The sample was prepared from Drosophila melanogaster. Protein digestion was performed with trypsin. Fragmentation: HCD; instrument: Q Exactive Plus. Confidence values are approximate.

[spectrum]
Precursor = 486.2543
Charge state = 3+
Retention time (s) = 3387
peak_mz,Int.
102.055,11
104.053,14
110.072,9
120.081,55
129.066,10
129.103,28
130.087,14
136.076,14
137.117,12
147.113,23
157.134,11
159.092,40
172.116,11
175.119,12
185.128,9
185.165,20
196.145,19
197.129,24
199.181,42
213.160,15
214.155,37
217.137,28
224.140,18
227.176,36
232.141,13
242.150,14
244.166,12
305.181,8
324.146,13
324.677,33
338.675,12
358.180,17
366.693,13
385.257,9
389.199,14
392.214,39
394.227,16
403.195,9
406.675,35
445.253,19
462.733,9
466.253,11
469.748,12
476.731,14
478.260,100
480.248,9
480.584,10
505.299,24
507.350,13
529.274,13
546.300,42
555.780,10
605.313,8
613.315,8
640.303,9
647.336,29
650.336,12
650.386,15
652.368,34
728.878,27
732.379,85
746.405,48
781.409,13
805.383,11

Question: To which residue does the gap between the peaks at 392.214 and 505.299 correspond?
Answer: The gap is 113.085, which matches leucine or isoleucine (L/I), residue mass 113.084.

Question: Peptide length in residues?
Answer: Its length is 12 residues.

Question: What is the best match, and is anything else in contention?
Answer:
- RKDEFEFISGTK [99%]

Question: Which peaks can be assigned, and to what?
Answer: 102.055 -> imm. E | 120.081 -> imm. F | 129.103 -> y1-H2O | 130.087 -> y1-NH3 | 147.113 -> y1 | 305.181 -> y3 | 338.675 -> b5++ | 392.214 -> y4 | 403.195 -> b6++ | 476.731 -> b7++ | 480.248 -> precursor-H2O+++ | 480.584 -> precursor-H2O+++ iso1 | 505.299 -> y5 | 529.274 -> b4 | 652.368 -> y6 | 728.878 -> precursor++ | 781.409 -> y7 | 805.383 -> b6

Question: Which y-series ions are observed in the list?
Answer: y1, y3, y4, y5, y6 and y7.

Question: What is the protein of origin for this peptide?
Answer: RE15281p (Papss-RD, C9QP52), residues 667 to 678; number of other genes with the same peptide: 1.

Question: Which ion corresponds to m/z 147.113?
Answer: Assignment for m/z 147.113: y1, i.e. the last residue (K), charge 1+.